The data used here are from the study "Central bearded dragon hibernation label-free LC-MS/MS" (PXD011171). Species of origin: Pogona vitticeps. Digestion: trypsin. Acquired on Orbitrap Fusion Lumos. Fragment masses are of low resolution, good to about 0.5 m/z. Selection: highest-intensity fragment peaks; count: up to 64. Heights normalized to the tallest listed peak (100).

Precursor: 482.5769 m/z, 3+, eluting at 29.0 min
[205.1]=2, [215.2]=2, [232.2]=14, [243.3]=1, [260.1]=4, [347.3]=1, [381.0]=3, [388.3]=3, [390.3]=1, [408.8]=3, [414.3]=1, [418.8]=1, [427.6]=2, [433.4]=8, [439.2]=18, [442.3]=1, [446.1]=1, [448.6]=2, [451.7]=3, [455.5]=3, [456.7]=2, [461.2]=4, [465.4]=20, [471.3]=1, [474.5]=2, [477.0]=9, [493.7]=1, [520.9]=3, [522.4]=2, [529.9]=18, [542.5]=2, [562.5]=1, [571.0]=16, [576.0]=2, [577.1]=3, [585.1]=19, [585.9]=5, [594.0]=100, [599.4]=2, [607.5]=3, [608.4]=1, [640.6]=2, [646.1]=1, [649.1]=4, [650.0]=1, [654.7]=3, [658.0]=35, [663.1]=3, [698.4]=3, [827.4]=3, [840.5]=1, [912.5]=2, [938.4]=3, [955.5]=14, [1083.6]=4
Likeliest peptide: MKQEPVRTEDGR [0.99]
PTMs: none | Precursor mass error: -0.3 ppm | Bond coverage: 6 of 11 | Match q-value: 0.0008 | Protein match: Rho-related GTP-binding protein RhoB (RHOB, A0A6J0SU84) | Neutral mass: 1444.709 Da
Marked peaks: 232.2 -> y2, 260.1 -> b2, 388.3 -> b3, 439.2 -> y11^3, 465.4 -> y8^2, 520.9 -> y9-18^2, 529.9 -> y9^2, 577.1 -> y5, 585.1 -> y10-18^2 or y10-17^2, 594.0 -> y10^2, 658.0 -> y11^2, 912.5 -> y8-17